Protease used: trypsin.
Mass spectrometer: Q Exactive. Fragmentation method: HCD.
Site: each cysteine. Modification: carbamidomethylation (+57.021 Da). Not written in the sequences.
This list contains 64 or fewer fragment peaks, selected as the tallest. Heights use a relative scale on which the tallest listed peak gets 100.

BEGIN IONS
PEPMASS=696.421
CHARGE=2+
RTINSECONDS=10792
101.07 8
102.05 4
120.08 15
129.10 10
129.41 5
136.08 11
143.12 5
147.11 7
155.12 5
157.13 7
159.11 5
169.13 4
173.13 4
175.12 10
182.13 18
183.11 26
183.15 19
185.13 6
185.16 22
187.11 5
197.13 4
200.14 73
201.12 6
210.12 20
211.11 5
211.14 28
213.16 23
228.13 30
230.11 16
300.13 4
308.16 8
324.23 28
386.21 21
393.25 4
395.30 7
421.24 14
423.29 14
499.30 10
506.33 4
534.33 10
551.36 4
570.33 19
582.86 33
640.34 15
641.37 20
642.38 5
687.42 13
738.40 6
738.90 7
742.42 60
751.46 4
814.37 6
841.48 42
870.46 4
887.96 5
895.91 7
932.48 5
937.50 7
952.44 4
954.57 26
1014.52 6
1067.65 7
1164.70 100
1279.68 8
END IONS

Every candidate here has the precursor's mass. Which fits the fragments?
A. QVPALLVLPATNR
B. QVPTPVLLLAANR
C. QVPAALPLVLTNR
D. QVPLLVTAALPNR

The answer is D.

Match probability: 99%
Peak assignments: y1 = 175.12; y3 = 386.21; y4 = 499.30; y5 = 570.33; y6 = 641.37; y7 = 742.42; y8 = 841.48; y8++ = 421.24; y9 = 954.57; y10 = 1067.65; y10++ = 534.33; y11 = 1164.70; y11++ = 582.86; b2 = 228.13; b5 = 551.36; b2-H2O = 210.12; b3-NH3 = 308.16; a1 = 101.07; a2 = 200.14; p-H2O++ = 687.42; internal AL-CO = 157.13; internal VP-CO = 169.13; internal VT-CO = 173.13; internal VT-H2O = 183.11; internal PL-CO = 183.15; internal AL = 185.13; internal LV-CO = 185.16; internal VP = 197.13; internal VT = 201.12; internal PL = 211.14; internal LV = 213.16; internal PLL = 324.23; internal VPLL = 423.29